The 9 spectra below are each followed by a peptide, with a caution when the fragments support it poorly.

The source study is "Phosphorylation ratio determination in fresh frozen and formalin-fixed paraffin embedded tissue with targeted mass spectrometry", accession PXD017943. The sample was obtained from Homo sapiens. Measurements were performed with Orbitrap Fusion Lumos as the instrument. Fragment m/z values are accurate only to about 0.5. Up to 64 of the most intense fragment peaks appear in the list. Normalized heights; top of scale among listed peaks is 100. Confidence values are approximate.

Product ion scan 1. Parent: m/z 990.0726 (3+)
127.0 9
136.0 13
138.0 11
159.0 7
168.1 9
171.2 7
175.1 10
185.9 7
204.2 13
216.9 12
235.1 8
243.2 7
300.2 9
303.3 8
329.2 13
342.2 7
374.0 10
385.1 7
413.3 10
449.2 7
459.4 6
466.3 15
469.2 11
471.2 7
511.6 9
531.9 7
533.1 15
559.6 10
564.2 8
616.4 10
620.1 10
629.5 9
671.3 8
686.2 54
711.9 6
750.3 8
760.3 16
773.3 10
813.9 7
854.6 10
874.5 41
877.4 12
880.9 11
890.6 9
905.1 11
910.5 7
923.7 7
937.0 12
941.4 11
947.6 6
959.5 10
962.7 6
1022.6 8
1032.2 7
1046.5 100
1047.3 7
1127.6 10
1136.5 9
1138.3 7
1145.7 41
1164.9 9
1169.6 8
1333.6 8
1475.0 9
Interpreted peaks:
136.0 → imm. Y
175.1 → y1
303.3 → y2
449.2 → y3-NH3
466.3 → y3
629.5 → y4
671.3 → y12-H2O²⁺
686.2 → y5
750.3 → a6
760.3 → b6-H2O
773.3 → y6
813.9 → b14-H3PO4²⁺
874.5 → y7
937.0 → y17-H3PO4²⁺
941.4 → b7
1046.5 → y9
1127.6 → y10-H2O
1145.7 → y10
1333.6 → b23²⁺
Candidates, best first: {"QVYEEEYGSS[Phospho]LEDDVVGDTSGYYQR": "55%", "QVYEEEYGS[Phospho]SLEDDVVGDTSGYYQR": "40%"}
The fragments leave the site open.
Taxon: Homo sapiens

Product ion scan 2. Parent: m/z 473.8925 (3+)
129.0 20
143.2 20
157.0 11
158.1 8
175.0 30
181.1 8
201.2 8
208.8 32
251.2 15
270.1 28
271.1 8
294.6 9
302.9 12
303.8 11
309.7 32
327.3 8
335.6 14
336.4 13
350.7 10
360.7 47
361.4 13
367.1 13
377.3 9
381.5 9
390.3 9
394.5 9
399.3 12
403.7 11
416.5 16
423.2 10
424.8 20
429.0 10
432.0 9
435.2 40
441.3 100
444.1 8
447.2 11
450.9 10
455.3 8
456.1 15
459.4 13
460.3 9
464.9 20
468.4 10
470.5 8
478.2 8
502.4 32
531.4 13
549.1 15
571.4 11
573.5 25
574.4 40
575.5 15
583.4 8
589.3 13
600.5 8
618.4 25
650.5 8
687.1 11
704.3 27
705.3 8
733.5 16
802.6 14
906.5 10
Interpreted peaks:
175.0 → y1
208.8 → y3²⁺
270.1 → b2
309.7 → y5²⁺
416.5 → y3
441.3 → parent-H3PO4³⁺
450.9 → y7²⁺
502.4 → b4-H2O or b8²⁺
531.4 → y4
574.4 → b10-H3PO4²⁺
589.3 → b5-H3PO4
600.5 → y5-H2O
618.4 → y5
704.3 → b6-H3PO4
705.3 → b6-H3PO4+i
733.5 → y6
Candidates, best first: {"RLSYS[Phospho]DSDLKR": "60%", "RLS[Phospho]YSDSDLKR": "40%"}
The fragments leave the site open.
Taxon: Homo sapiens

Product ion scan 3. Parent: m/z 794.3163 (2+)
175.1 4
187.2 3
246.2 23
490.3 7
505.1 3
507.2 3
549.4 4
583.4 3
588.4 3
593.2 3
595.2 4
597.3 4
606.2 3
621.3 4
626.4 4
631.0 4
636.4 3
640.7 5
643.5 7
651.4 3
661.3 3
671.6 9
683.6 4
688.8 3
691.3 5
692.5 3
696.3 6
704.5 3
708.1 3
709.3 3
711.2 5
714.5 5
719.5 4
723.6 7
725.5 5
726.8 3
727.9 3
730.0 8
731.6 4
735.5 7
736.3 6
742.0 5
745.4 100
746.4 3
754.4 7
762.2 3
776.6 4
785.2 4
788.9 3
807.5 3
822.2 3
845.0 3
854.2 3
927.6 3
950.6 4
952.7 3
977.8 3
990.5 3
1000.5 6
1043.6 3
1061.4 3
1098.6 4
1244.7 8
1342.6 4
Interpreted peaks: no ion series assigned
Candidates, best first: no confident match

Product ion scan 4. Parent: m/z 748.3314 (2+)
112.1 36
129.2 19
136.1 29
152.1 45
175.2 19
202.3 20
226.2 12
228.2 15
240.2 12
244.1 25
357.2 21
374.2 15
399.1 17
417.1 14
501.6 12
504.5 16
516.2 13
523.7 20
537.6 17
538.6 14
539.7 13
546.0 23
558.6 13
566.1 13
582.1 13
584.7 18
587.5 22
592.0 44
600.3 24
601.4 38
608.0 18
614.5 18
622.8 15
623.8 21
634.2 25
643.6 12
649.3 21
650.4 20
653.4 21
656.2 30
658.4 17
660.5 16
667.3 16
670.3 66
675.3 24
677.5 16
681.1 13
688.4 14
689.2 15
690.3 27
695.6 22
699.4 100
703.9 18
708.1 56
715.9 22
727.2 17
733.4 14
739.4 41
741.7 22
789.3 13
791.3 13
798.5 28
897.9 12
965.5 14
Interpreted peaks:
175.2 → y1
228.2 → b2
357.2 → b3
399.1 → y3-H2O or b7-H3PO4²⁺
417.1 → y3
504.5 → y4 or y8-H2O²⁺
600.3 → b5
601.4 → y5
670.3 → y6-H3PO4
699.4 → parent-H3PO4²⁺
739.4 → parent-H2O²⁺
798.5 → y7-H3PO4
Candidates, best first: {"INENEKS[Phospho]PSQNR": "98%"}
Theoretical neutral mass: 1494.6464 Da
Cleavages seen: 6 of 11
Taxon: Homo sapiens
Order not shown by the fragments: I1-N2, N4-E5, K6-S7, P8-S9, Q10-N11

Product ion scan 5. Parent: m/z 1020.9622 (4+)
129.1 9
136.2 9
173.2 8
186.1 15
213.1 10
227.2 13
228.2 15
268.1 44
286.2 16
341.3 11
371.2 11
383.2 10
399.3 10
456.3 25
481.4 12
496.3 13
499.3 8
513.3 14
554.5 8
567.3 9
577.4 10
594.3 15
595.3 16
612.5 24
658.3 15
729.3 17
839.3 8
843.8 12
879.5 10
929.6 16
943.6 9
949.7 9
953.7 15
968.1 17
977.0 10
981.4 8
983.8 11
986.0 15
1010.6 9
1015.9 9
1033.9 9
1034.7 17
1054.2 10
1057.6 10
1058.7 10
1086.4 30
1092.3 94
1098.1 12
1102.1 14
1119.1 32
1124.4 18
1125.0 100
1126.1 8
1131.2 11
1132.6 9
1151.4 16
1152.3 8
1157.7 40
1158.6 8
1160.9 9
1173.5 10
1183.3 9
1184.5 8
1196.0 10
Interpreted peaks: no ion series assigned
Candidates, best first: not identified

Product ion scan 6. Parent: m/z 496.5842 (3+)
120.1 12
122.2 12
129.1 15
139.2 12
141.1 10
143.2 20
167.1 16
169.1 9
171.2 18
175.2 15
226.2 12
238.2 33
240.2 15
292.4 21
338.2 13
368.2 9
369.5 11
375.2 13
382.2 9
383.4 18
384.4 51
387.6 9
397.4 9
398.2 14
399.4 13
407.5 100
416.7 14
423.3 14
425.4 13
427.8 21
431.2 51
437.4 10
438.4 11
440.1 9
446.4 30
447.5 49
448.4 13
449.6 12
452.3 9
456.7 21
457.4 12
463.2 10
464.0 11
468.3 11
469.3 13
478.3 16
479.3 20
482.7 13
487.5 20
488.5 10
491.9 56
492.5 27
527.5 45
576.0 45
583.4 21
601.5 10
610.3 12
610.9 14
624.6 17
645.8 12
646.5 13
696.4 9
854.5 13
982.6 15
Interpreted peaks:
143.2 → a2
171.2 → b2
175.2 → y1
240.2 → b3-H3PO4
292.4 → y5²⁺
338.2 → b3
375.2 → y3
384.4 → y12³⁺
407.5 → y13-H3PO4³⁺
427.8 → y8²⁺
431.2 → y14-H3PO4³⁺
446.4 → y4
463.2 → y9²⁺
491.9 → y10²⁺
527.5 → y11²⁺
576.0 → y12²⁺
583.4 → y5
696.4 → y6
854.5 → y8
982.6 → y10
Candidates, best first: {"VAS[Phospho]PAGAGTLHALSR": "99%"}
Theoretical neutral mass: 1486.7293 Da
Cleavages seen: 11 of 14
Taxon: Homo sapiens
Order not shown by the fragments: V1-A2, G8-T9, L13-S14

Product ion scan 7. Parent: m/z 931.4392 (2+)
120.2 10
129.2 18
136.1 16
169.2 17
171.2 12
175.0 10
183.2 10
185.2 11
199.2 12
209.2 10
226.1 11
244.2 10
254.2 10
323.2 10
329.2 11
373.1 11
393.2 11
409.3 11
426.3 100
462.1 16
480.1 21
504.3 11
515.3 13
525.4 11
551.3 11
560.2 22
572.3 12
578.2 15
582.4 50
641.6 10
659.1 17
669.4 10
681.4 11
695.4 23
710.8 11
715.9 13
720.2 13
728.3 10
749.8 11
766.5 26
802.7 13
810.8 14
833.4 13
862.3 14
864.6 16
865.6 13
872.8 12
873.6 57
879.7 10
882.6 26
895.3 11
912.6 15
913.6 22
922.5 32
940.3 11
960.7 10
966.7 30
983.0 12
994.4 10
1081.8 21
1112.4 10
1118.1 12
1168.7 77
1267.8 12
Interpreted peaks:
209.2 → b2-NH3
226.1 → b2
254.2 → y2-H2O
329.2 → y3
393.2 → b3
409.3 → y4-NH3
426.3 → y4
480.1 → a4
525.4 → y5
578.2 → b5-NH3
582.4 → y6
695.4 → y7
766.5 → y8
865.6 → y9
882.6 → parent-H3PO4²⁺
922.5 → parent-H2O²⁺
966.7 → y10
1081.8 → y11
1168.7 → y12
1267.8 → y13
Candidates, best first: {"QPS[Phospho]DSVSDTVALGVPGPR": "70%", "QPSDS[Phospho]VSDTVALGVPGPR": "25%"}
The fragments leave the site open.
Taxon: Homo sapiens

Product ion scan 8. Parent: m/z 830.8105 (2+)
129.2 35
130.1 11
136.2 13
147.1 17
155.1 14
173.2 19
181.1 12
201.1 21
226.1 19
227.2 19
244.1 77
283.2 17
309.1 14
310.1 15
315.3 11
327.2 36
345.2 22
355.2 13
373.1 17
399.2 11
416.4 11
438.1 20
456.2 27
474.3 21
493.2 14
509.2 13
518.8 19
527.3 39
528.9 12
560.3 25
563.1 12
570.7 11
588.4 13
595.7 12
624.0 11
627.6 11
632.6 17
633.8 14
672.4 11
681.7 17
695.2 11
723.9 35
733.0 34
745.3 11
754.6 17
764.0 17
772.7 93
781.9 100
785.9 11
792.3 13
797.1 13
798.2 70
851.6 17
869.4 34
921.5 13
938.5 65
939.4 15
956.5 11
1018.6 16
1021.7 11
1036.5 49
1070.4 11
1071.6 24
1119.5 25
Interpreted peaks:
129.2 → y1-H2O
147.1 → y1
173.2 → a2
201.1 → b2
226.1 → y2-H2O
227.2 → y2-NH3
244.1 → y2
327.2 → y3-H2O
345.2 → y3
355.2 → b4-H2O
373.1 → b4
456.2 → y4-H2O
474.3 → y4
518.8 → y9²⁺
527.3 → b6-H3PO4
560.3 → y10-H3PO4²⁺
588.4 → y5
781.9 → parent-H3PO4²⁺
938.5 → y9-H3PO4
939.4 → y8
1036.5 → y9
1119.5 → y10-H3PO4
Candidates, best first: {"AEDGAT[Phospho]PS[Phospho]PSNETPK": "90%", "AEDGAT[Phospho]PSPS[Phospho]NETPK": "10%"}
The fragments leave the site open.
Theoretical neutral mass: 1659.6066 Da
Cleavages seen: 9 of 14
Taxon: Homo sapiens
Order not shown by the fragments: A1-E2, D3-G4, A5-T6, S8-S10

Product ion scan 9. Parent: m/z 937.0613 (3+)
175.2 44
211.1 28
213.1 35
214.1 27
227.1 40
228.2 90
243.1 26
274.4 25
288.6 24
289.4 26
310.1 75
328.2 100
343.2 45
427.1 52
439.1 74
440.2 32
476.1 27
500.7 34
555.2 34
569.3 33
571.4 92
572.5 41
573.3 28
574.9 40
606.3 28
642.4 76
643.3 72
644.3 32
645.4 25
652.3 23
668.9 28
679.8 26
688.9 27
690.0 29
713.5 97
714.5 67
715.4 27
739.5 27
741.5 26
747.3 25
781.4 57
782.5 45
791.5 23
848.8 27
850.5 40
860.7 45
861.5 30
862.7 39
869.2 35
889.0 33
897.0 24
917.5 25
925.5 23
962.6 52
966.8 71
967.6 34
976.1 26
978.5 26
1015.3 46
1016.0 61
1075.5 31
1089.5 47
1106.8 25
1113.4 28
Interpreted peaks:
175.2 → y1
228.2 → b2
274.4 → y2
343.2 → b3
555.2 → b5
571.4 → y5
572.5 → y5+i
642.4 → y6
652.3 → b6
668.9 → b12-H2O²⁺
713.5 → y7
781.4 → b7
860.7 → y8 or b15²⁺
917.5 → y17-H3PO4²⁺
1015.3 → y18²⁺
1075.5 → b19-H2O²⁺
Candidates, best first: {"NLDPDPEPPS[Phospho]PDS[Phospho]PTETFAAPAEVR": "55%", "NLDPDPEPPS[Phospho]PDSPT[Phospho]ETFAAPAEVR": "15%", "NLDPDPEPPSPDS[Phospho]PT[Phospho]ETFAAPAEVR": "15%", "NLDPDPEPPS[Phospho]PDSPTET[Phospho]FAAPAEVR": "5%"}
The fragments leave the site open.
Taxon: Homo sapiens